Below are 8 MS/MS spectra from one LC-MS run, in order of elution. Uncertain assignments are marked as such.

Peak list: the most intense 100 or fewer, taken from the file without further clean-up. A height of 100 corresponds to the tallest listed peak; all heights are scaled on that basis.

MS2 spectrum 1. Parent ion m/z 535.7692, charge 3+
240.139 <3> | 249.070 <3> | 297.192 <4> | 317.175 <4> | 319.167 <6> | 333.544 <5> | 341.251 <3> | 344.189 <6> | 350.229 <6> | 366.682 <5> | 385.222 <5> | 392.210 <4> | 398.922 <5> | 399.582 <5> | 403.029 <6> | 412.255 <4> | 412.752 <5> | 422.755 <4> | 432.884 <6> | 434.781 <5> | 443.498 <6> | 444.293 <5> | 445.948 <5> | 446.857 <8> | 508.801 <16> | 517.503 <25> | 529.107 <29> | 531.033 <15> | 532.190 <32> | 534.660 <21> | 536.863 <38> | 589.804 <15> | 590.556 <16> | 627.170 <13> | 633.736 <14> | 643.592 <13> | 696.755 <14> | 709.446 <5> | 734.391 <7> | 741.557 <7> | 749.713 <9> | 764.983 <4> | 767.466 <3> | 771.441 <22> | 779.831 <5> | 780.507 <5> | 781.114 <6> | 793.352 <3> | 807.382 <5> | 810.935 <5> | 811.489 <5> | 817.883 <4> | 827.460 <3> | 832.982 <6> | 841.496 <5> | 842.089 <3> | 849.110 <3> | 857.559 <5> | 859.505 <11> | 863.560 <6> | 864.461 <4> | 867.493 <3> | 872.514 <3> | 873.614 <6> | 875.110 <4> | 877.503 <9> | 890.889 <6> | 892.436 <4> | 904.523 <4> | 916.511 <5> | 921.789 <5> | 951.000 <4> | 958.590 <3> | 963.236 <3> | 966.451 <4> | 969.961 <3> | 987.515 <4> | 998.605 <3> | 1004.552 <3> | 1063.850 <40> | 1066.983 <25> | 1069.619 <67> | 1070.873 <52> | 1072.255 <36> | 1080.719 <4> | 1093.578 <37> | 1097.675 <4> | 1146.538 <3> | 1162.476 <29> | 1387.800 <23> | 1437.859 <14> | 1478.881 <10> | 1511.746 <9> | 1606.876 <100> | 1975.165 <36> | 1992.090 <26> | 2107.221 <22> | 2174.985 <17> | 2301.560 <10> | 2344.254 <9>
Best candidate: unidentified

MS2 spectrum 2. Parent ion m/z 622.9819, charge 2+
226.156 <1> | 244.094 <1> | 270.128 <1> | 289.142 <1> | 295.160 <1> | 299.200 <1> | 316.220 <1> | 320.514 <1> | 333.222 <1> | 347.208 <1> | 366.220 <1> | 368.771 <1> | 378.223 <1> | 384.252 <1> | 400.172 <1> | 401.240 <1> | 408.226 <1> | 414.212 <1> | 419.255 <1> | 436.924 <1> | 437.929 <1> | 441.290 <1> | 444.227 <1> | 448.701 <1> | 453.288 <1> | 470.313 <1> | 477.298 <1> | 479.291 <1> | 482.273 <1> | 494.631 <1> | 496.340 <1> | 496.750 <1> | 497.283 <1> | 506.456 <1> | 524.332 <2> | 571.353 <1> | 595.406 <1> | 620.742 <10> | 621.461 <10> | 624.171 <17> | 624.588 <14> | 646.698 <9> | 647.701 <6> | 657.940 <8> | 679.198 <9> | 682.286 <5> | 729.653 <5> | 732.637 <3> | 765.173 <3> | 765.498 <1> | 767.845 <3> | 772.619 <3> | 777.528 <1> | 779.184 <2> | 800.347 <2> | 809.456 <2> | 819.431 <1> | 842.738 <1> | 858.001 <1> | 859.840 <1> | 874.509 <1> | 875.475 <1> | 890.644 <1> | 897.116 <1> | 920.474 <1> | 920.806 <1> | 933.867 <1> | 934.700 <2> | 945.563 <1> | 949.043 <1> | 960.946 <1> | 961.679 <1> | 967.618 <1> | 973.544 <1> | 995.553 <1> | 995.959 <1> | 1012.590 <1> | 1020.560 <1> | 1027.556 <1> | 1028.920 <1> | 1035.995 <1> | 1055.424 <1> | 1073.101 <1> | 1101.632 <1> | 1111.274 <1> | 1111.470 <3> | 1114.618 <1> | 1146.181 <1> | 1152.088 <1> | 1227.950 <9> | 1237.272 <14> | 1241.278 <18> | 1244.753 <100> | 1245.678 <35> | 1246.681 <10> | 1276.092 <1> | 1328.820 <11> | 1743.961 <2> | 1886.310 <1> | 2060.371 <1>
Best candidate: not identified

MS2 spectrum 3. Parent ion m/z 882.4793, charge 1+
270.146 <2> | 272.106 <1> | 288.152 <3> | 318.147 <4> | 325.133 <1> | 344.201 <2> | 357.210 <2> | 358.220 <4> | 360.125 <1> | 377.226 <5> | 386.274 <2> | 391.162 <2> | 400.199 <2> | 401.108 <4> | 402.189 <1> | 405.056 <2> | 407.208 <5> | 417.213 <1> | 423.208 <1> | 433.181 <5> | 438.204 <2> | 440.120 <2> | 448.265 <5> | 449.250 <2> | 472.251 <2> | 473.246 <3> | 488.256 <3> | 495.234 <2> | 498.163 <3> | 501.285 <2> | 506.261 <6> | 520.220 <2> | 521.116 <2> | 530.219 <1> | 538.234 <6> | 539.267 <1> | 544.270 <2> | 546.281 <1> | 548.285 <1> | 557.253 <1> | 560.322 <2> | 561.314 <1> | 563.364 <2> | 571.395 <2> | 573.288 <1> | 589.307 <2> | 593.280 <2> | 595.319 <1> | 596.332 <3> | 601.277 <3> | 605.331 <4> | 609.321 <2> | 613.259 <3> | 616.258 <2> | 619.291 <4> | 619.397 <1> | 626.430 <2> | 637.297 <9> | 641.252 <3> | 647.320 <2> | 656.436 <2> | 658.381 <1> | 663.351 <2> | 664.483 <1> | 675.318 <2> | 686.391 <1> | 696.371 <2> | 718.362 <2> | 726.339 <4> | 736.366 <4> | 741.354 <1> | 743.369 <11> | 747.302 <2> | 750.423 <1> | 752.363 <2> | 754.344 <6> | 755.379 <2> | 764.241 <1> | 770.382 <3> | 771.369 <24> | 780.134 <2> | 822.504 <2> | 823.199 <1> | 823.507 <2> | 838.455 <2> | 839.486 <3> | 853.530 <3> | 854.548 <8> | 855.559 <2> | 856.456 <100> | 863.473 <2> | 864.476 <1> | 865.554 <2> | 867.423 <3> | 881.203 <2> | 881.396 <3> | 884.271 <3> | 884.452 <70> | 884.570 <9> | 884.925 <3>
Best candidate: VSTFAMVK - 0.90
Monoisotopic mass: 881.4681 Da; Mass error: +4.5 ppm; Explained intensity: 10%
Peak labels: b3 288.152; y3 377.226; b4-H2O 417.213; y4 448.265; b5-H2O 488.256; b5 506.261; y5 595.319; b6-H2O 619.291; b6 637.297; y6 696.371; b7-H2O 718.362; b7 736.366

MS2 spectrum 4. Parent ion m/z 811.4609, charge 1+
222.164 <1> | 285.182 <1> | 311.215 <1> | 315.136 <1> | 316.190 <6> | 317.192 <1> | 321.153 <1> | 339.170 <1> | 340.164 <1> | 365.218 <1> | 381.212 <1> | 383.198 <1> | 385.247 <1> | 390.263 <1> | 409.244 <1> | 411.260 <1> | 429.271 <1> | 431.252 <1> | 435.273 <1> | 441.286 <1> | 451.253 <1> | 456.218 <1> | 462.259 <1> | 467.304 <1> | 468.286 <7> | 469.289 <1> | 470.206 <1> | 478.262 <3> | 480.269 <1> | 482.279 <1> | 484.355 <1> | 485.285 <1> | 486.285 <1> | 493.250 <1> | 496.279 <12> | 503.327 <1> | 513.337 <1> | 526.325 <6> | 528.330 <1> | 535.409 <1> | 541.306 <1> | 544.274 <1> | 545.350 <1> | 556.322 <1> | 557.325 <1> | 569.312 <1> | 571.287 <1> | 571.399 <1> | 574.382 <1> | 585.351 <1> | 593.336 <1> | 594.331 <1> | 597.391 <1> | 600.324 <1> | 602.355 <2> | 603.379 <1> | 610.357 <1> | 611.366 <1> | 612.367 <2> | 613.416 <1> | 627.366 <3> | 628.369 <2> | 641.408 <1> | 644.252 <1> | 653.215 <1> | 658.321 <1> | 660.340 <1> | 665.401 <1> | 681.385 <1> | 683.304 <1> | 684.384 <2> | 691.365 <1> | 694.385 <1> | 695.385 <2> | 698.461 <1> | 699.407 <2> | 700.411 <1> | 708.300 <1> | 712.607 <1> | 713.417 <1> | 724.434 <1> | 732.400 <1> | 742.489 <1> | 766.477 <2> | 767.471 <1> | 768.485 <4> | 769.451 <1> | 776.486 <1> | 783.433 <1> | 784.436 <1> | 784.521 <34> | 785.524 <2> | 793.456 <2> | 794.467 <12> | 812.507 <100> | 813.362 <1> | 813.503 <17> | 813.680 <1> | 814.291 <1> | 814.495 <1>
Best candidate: SPTPIPTV - 0.90
Monoisotopic mass: 810.4487 Da; Mass error: +6.0 ppm; Explained intensity: 17%
Peak labels: y3 316.190; y3+i 317.192; b4 383.198; internal-PTPI 409.244; y4-H2O 411.260; y4 429.271; a5 468.286; a5+i 469.289; b5-H2O 478.262; b5 496.279; y5 526.325; b6 593.336; b6+i 594.331; y6 627.366; y6+i 628.369; b7 694.385; y7 724.434; p-H2O 793.456

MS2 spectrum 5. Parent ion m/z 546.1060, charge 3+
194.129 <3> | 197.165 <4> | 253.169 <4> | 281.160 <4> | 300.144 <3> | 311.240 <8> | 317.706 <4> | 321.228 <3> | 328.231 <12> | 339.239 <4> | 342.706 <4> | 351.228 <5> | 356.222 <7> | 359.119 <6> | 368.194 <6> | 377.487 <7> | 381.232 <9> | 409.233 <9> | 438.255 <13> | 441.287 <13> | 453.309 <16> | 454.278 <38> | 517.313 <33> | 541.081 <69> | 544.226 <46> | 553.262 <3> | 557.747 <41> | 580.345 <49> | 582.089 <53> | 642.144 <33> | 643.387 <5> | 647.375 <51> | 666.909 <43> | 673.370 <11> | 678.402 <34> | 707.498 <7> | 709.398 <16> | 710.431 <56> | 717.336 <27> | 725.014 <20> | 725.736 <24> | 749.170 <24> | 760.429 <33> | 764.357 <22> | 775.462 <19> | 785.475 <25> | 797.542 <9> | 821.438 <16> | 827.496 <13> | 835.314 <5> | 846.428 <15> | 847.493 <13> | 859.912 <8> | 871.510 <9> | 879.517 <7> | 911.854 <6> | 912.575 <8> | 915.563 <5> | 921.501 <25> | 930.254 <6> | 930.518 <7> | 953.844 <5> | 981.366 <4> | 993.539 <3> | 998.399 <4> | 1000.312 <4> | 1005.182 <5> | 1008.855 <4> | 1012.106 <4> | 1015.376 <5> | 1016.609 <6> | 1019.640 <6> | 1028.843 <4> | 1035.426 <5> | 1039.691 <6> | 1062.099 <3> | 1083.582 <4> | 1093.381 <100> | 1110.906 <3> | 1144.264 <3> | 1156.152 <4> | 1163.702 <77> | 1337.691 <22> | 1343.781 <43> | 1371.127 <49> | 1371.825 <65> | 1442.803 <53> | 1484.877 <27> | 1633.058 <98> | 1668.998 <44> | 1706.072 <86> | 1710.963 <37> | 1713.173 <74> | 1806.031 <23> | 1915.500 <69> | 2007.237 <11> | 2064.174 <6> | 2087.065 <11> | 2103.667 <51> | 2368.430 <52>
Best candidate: no confident match

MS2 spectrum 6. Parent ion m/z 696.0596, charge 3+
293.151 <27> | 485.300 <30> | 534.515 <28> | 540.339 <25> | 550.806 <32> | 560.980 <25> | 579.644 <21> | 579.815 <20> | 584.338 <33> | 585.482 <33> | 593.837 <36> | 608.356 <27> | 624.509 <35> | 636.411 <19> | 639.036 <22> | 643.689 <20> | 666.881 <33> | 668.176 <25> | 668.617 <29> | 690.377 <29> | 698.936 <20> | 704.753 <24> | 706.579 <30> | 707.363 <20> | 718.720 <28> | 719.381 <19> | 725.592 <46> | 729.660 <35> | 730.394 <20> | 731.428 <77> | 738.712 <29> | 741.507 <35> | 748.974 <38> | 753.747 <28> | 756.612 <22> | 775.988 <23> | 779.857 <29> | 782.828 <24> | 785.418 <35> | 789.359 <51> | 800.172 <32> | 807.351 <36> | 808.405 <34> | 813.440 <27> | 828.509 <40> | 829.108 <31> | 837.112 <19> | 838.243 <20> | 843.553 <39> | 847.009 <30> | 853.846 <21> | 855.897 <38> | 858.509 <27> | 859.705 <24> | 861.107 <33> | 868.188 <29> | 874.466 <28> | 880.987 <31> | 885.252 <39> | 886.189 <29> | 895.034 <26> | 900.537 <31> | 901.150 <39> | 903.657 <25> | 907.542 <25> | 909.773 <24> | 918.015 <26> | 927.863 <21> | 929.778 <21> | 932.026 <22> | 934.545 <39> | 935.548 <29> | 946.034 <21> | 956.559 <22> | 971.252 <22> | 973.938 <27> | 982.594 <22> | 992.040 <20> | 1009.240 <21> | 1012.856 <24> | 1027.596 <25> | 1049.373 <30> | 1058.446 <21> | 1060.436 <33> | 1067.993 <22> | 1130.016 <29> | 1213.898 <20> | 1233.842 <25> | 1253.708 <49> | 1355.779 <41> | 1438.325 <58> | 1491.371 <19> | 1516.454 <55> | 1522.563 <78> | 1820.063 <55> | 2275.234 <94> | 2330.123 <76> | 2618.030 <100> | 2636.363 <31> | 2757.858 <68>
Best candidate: no confident match

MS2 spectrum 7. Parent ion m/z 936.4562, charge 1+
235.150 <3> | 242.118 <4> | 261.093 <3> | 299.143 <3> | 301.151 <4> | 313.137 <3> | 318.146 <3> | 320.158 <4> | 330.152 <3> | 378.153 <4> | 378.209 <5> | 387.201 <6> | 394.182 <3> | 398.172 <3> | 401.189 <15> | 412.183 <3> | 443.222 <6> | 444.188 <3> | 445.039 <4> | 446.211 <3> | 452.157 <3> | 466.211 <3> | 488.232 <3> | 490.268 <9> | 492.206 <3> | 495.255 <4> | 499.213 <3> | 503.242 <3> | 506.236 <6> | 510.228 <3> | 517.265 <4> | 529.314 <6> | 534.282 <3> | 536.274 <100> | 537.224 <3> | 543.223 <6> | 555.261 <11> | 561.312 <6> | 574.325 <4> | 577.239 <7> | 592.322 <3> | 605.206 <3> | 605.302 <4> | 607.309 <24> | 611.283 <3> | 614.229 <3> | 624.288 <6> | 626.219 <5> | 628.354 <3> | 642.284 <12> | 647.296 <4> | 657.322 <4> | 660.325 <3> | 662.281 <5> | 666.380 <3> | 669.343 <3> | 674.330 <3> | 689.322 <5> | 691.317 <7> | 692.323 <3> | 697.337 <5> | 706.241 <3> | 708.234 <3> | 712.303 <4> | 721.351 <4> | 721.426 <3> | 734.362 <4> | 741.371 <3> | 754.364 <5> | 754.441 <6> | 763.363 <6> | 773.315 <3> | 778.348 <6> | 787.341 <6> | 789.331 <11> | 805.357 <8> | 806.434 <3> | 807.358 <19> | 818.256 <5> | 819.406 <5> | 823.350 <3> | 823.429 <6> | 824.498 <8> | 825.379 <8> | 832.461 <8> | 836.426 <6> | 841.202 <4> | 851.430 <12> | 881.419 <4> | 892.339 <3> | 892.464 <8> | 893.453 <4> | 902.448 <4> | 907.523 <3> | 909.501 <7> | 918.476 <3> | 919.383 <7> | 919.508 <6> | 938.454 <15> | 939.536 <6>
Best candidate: TPMAPGSYL - 0.90
Monoisotopic mass: 935.4423 Da; Mass error: +7.1 ppm; Explained intensity: 31%
Peak labels: internal-PGS 242.118; b3 330.152; b4 401.189; y5 536.274; b6 555.261; y6 607.309; b7-H2O 624.288; b7 642.284; b8-H2O 787.341; b8 805.357

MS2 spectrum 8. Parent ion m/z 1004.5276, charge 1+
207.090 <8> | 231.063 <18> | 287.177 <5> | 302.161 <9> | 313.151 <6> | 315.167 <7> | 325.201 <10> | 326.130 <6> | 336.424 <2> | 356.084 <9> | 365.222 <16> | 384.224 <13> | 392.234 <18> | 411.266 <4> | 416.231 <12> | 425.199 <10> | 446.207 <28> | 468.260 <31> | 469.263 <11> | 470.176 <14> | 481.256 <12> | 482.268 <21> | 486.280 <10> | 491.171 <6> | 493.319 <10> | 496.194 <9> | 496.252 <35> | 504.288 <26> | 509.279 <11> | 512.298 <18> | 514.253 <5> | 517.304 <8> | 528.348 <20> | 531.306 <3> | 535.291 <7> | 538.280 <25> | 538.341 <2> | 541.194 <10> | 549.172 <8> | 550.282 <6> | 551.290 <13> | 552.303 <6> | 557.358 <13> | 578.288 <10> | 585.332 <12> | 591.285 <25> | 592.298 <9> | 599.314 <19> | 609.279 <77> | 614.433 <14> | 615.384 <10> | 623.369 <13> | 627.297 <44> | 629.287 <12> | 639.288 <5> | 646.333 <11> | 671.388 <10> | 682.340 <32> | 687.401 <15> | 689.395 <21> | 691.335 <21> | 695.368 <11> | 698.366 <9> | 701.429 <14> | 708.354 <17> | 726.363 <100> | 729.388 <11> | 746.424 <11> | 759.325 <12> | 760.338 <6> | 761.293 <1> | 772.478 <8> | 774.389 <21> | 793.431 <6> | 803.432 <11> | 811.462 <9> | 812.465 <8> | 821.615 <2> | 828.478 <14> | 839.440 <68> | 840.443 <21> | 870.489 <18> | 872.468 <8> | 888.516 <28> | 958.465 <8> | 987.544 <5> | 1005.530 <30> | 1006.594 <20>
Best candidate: STLGHMVLF - 0.95
Monoisotopic mass: 1003.5161 Da; Mass error: +4.2 ppm; Explained intensity: 35%
Peak labels: b3 302.161; internal-GHM 326.130; internal-GHMV 425.199; a5 468.260; a5+i 469.263; internal-HMVL 481.256; b5 496.252; y4 509.279; b6-H2O 609.279; b6 627.297; y5 646.333; a7 698.366; b7-H2O 708.354; b7 726.363; b8 839.440; b8+i 840.443

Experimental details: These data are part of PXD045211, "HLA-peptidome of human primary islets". The biological source of the sample is Homo sapiens. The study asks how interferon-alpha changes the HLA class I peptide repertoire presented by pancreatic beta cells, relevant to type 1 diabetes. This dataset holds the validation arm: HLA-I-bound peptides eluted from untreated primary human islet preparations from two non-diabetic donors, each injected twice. Sample conditions: material: pancreatic islets; clinical group: non-diabetic donor; treatment: none (untreated); extract: HLA class I-bound peptides (W6/32 immunoprecipitation). No protease was added before measurement. The mass spectrometer used for acquisition was timsTOF SCP.